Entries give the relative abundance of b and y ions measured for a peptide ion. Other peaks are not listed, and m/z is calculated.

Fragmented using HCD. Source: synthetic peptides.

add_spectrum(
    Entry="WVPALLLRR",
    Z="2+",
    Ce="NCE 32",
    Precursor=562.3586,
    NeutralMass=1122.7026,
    m_z=np.array([175.119, 286.155, 331.220, 335.740, 371.258, 419.785, 444.304, 454.245, 469.319, 557.388, 567.329, 670.472, 680.413, 741.509, 838.562, 937.631, 949.598]),
    h=np.array([9, 7, 1, 1, 1, 100, 1, 1, 5, 2, 1, 2, 1, 2, 26, 1, 3]),
    annotation=["y1", "b2", "y2", "y5++", "y6++", "y7++", "y3", "b4", "y8++", "y4", "b5", "y5", "b6", "y6", "y7", "y8", "b8"]
)

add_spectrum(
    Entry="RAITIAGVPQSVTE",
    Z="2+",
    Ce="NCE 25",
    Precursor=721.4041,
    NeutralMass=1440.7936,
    m_z=np.array([148.060, 228.146, 249.108, 341.230, 342.214, 348.177, 391.748, 435.209, 440.274, 442.277, 504.303, 547.819, 555.361, 563.267, 597.354, 626.398, 647.878, 660.320, 683.420, 759.388, 782.488, 816.410, 879.541, 887.447, 1000.531, 1007.600, 1094.632, 1101.579, 1193.700, 1294.748]),
    h=np.array([4, 1, 50, 3, 1, 3, 3, 4, 2, 2, 3, 11, 7, 1, 2, 7, 12, 59, 3, 1, 100, 1, 1, 1, 1, 6, 5, 1, 15, 1]),
    annotation=["y1", "b2", "y2", "b3", "b7++", "y3", "b8++", "y4", "b9++", "b4", "b10++", "b11++", "b5", "y5", "b12++", "b6", "b13++", "y6", "b7", "y7", "b8", "y8", "b9", "y9", "y10", "b10", "b11", "y11", "b12", "b13"]
)

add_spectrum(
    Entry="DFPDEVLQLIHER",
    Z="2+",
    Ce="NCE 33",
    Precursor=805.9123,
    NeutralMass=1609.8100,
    m_z=np.array([175.119, 263.103, 304.162, 360.155, 398.227, 441.220, 454.769, 475.182, 504.303, 554.305, 568.825, 604.225, 626.338, 654.335, 667.389, 674.865, 703.293, 748.399, 795.447, 816.377, 908.531, 944.436, 1007.600, 1057.520, 1136.642, 1170.604, 1251.669, 1307.663, 1348.722, 1436.706]),
    h=np.array([12, 8, 12, 2, 1, 48, 2, 1, 1, 29, 7, 7, 5, 1, 27, 100, 7, 9, 38, 2, 53, 2, 19, 3, 9, 1, 13, 1, 20, 1]),
    annotation=["y1", "b2", "y2", "b3", "y6++", "y3", "y7++", "b4", "y8++", "y4", "y9++", "b5", "y10++", "b11++", "y5", "y11++", "b6", "y12++", "y6", "b7", "y7", "b8", "y8", "b9", "y9", "b10", "y10", "b11", "y11", "b12"]
)

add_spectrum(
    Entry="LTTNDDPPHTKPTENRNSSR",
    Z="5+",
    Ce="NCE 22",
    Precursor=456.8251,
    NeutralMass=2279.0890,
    m_z=np.array([215.139, 349.183, 367.189, 430.557, 476.243, 508.594, 530.760, 540.945, 545.257, 579.287, 617.630, 655.644, 660.284]),
    h=np.array([18, 4, 4, 5, 5, 11, 9, 100, 6, 12, 31, 37, 5]),
    annotation=["b2", "y3", "y6++", "y11+++", "y12+++", "y13+++", "y9++", "y14+++", "b5", "y15+++", "y16+++", "y17+++", "b6"]
)

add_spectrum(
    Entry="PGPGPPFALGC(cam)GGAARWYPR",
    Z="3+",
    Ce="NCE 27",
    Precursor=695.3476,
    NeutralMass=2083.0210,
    m_z=np.array([136.074, 155.081, 175.119, 252.134, 309.156, 406.208, 621.314, 625.796, 650.330, 682.338, 717.857, 791.391, 839.917, 888.444, 916.954, 965.481, 993.991]),
    h=np.array([9, 39, 14, 17, 51, 12, 8, 21, 8, 18, 17, 11, 76, 100, 66, 31, 55]),
    annotation=["imm Y", "b2", "y1", "b3", "b4", "b5", "y4", "y11++", "b7", "y12++", "y13++", "y14++", "y15++", "y16++", "y17++", "y18++", "y19++"]
)

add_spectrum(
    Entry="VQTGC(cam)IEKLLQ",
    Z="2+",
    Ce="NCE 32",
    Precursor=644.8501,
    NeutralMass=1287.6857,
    m_z=np.array([147.076, 228.134, 260.160, 329.182, 372.237, 373.245, 386.203, 452.252, 458.731, 501.340, 515.273, 546.234, 595.316, 630.382, 659.318, 743.466, 788.361, 903.497, 960.518, 1029.540, 1061.566, 1142.624, 1189.625]),
    h=np.array([79, 100, 34, 16, 2, 2, 2, 2, 3, 27, 2, 5, 3, 30, 5, 18, 9, 12, 32, 35, 81, 17, 1]),
    annotation=["y1", "b2", "y2", "b3", "y6++", "y3", "b4", "y7++", "b8++", "y4", "b9++", "b5", "y10++", "y5", "b6", "y6", "b7", "y7", "y8", "b9", "y9", "b10", "y10"]
)

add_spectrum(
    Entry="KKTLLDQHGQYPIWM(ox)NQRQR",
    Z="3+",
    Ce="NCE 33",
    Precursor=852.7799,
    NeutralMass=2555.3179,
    m_z=np.array([129.102, 175.119, 257.197, 303.178, 358.245, 471.329, 575.322, 584.413, 699.440, 768.380, 796.891, 865.421, 929.450, 986.963, 1043.505, 1100.047, 1150.571]),
    h=np.array([100, 64, 59, 14, 15, 17, 14, 17, 30, 18, 39, 36, 59, 40, 44, 14, 50]),
    annotation=["b2++", "y1", "b2", "y2", "b3", "b4", "b10++", "b5", "b6", "y11++", "y12++", "y13++", "y14++", "y15++", "y16++", "y17++", "y18++"]
)

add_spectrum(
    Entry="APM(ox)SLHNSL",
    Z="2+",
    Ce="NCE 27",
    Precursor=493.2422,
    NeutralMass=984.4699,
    m_z=np.array([110.071, 132.102, 169.097, 219.134, 316.133, 327.157, 333.177, 384.179, 403.165, 409.197, 427.695, 457.724, 470.236, 516.249, 583.320, 653.308, 670.352, 767.350, 817.387, 854.383, 914.440]),
    h=np.array([1, 2, 9, 5, 2, 3, 4, 14, 2, 4, 18, 100, 10, 1, 2, 7, 13, 3, 22, 2, 4]),
    annotation=["imm H", "y1", "b2", "y2", "b3", "b6++", "y3", "b7++", "b4", "y7++", "b8++", "y8++", "y4", "b5", "y5", "b6", "y6", "b7", "y7", "b8", "y8"]
)

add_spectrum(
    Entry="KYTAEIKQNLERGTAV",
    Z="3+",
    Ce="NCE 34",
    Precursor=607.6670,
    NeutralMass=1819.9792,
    m_z=np.array([118.086, 189.123, 292.166, 393.213, 464.250, 481.769, 494.265, 503.294, 538.790, 558.312, 593.293, 614.854, 632.336, 679.375, 706.377, 714.894, 745.420, 765.418, 766.415, 816.939, 834.472, 846.949, 852.457, 859.463, 987.522, 1115.617, 1228.701, 1357.743, 1428.781]),
    h=np.array([25, 18, 29, 7, 18, 5, 2, 21, 3, 40, 24, 25, 50, 14, 33, 24, 46, 75, 17, 8, 13, 57, 13, 100, 88, 42, 9, 3, 2]),
    annotation=["y1", "y2", "b2", "b3", "b4", "b8++", "y9++", "y5", "b9++", "y10++", "b5", "y11++", "y6", "y12++", "b6", "y13++", "y7", "y14++", "b13++", "b14++", "b7", "y15++", "b15++", "y8", "y9", "y10", "y11", "y12", "y13"]
)

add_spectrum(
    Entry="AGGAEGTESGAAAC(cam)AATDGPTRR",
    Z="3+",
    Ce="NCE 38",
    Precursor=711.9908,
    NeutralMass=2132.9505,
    m_z=np.array([129.066, 175.119, 186.087, 257.124, 293.675, 386.167, 552.764, 586.342, 588.283, 623.802, 659.320, 687.831, 731.347, 795.868, 846.392, 874.903, 939.424, 1104.521]),
    h=np.array([27, 30, 65, 19, 28, 5, 7, 97, 7, 7, 4, 32, 62, 42, 20, 100, 35, 5]),
    annotation=["b2", "y1", "b3", "b4", "y5++", "b5", "y10++", "y5", "y11++", "y12++", "y13++", "y14++", "y15++", "y16++", "y17++", "y18++", "y19++", "y10"]
)

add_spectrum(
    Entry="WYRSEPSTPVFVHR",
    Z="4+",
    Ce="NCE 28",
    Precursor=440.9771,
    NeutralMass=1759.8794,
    m_z=np.array([156.593, 175.119, 206.127, 279.661, 312.178, 347.194, 361.666, 377.722, 410.193, 411.246, 428.245, 504.233, 520.288, 525.607, 558.315, 657.383, 722.326, 754.436, 906.410, 1007.458]),
    h=np.array([2, 20, 4, 15, 26, 8, 4, 30, 3, 37, 5, 15, 9, 2, 100, 13, 12, 30, 3, 5]),
    annotation=["y2++", "y1", "y3++", "y4++", "y2", "y9+++", "b5++", "y6++", "b6++", "y3", "y7++", "b8++", "y9++", "y13+++", "y4", "y5", "b5", "y6", "b7", "b8"]
)

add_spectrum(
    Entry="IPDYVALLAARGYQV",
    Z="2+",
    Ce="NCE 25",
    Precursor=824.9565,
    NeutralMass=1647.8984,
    m_z=np.array([211.144, 246.145, 326.171, 409.208, 466.230, 489.234, 588.303, 592.345, 620.856, 622.331, 659.340, 693.368, 702.388, 764.405, 766.417, 768.414, 772.424, 877.489, 885.508, 956.545, 990.573, 1027.582, 1061.610, 1160.679, 1183.683, 1240.705, 1323.742, 1403.768, 1438.769, 1535.822]),
    h=np.array([12, 30, 19, 3, 8, 31, 49, 5, 1, 22, 68, 48, 10, 99, 75, 57, 56, 82, 23, 12, 55, 4, 100, 34, 14, 4, 9, 20, 17, 7]),
    annotation=["b2", "y2", "b3", "y3", "y4", "b4", "b5", "b11++", "b12++", "y5", "b6", "y6", "b13++", "y7", "b14++", "y14++", "b7", "y8", "b8", "b9", "y9", "b10", "y10", "y11", "b11", "b12", "y12", "b13", "y13", "y14"]
)

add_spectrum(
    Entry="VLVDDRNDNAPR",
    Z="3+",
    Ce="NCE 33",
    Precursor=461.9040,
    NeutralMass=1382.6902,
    m_z=np.array([175.119, 213.160, 272.172, 343.209, 421.715, 457.252, 479.228, 536.742, 572.279, 586.276, 642.818, 686.322]),
    h=np.array([3, 13, 4, 2, 16, 16, 63, 27, 2, 100, 43, 3]),
    annotation=["y1", "b2", "y2", "y3", "y7++", "y4", "y8++", "y9++", "y5", "y10++", "y11++", "y6"]
)

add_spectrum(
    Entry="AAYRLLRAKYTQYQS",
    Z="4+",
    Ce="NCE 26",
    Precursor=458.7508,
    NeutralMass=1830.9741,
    m_z=np.array([106.050, 143.081, 234.108, 402.908, 422.761, 436.591, 479.277, 509.619, 533.632, 563.974, 572.791, 576.318, 603.859, 654.383, 685.875, 718.412, 799.944]),
    h=np.array([91, 12, 2, 2, 9, 7, 22, 9, 100, 2, 4, 36, 10, 8, 7, 61, 11]),
    annotation=["y1", "b2", "y2", "b10+++", "b7++", "b11+++", "b12+++", "y12+++", "b13+++", "y13+++", "y9++", "b14+++", "b10++", "b11++", "y11++", "b12++", "b13++"]
)